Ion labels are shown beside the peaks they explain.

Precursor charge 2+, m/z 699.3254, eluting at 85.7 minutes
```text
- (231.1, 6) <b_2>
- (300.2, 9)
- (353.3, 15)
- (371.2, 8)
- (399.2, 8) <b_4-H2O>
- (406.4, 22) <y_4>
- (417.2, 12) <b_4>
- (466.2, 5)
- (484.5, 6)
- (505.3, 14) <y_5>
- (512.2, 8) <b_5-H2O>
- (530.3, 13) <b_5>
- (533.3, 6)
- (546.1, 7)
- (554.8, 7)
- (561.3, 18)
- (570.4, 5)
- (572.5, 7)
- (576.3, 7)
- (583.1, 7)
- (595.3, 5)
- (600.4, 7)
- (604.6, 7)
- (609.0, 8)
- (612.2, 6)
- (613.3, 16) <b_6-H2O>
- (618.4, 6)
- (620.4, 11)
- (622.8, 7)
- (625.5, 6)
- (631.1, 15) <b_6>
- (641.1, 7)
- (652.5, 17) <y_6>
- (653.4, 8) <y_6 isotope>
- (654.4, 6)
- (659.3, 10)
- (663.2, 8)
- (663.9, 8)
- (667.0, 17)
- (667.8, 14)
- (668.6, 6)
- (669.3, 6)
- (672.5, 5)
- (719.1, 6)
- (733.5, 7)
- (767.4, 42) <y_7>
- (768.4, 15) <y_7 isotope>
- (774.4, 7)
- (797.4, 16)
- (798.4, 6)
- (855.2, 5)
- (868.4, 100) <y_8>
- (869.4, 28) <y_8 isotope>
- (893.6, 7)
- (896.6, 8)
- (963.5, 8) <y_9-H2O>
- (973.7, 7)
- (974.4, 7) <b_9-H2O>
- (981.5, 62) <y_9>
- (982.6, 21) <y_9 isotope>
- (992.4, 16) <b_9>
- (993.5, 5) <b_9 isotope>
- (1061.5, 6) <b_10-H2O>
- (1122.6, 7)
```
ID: DDGELTDFVSTAK
Confidence: near certain, 99%
Mods: none
Chemical formula: C59H92N14O25
Calculated monoisotopic mass: 1396.6358 Da
Explained intensity: 57%
Bond coverage: 7 of 12
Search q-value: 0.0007
Precursor neutral mass: 1396.636 Da

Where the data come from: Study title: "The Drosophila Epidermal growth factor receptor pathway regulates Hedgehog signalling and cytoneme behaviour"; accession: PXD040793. The specimen is from Drosophila melanogaster. Experimental condition: material: whole larvae; genotype: act-Gal4, Gal80ts > UAS-Ihog-RFP; treatment: RFP-Trap pull-down of Ihog-RFP; time: 18 h transgene expression; extract: RFP-Trap immunoprecipitate. For digestion, trypsin was used. The fragmentation method was CID, and the measurements were made on LTQ Orbitrap Velos. Low-resolution MS/MS; allow 0.5 m/z on fragment masses.